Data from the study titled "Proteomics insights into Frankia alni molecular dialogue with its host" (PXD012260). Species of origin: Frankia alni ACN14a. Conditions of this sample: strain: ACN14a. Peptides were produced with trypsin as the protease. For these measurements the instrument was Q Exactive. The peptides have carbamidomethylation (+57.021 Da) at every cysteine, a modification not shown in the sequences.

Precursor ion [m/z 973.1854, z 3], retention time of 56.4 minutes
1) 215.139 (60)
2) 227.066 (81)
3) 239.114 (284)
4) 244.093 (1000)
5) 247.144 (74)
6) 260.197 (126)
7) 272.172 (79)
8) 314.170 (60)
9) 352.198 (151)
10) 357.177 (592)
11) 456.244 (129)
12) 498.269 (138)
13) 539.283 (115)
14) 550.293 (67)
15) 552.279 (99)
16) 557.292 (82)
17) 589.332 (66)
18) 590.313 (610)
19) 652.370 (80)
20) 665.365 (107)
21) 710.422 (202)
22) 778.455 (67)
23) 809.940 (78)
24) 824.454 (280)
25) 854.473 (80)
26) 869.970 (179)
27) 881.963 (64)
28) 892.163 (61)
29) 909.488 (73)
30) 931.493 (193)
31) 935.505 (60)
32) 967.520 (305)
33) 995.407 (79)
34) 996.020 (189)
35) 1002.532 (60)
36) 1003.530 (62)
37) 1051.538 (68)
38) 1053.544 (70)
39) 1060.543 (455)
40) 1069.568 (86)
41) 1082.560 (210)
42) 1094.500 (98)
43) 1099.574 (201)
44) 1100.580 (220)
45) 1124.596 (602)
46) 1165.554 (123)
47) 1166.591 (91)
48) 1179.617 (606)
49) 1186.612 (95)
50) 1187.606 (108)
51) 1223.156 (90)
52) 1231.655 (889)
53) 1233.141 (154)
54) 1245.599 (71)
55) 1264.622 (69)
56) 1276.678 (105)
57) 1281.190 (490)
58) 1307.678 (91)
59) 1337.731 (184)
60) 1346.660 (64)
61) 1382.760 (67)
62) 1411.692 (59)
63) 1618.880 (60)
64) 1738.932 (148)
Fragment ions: y10+ (1082.560) | y11+ +P (1179.617) | y11++ (590.313) | y12+ +Q (1307.678) | y15++ +RLA (824.454) | y16++ +D (881.963) | y17++ +V (931.493) | y18++ +E (996.020) | y19++ +E (1060.543) | y20++ +K (1124.596) | y22++ +TL (1231.655) | y23++ +V (1281.190) | y24++ +I (1337.731) | y24+++ (892.163) | b2+ +DQ (244.093) | b3+ +I (357.177) | b4+ +V (456.244) | b5+ +T (557.292) | b15+ (1738.932) | b15++ (869.970) | y19-H2O++ (1051.538) | b2-NH3+ (227.066) | b5-H2O+ (539.283) | b6-H2O+ (652.370) | int TL (215.139) | int FV (247.144)
Proposed peptides:
1) DQIVTLKEEVDRLAQPPSGYGIFVSR 0.99
Modifications: none
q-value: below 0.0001
Order taken from the database: D1-Q2, R12-A14, P17-R26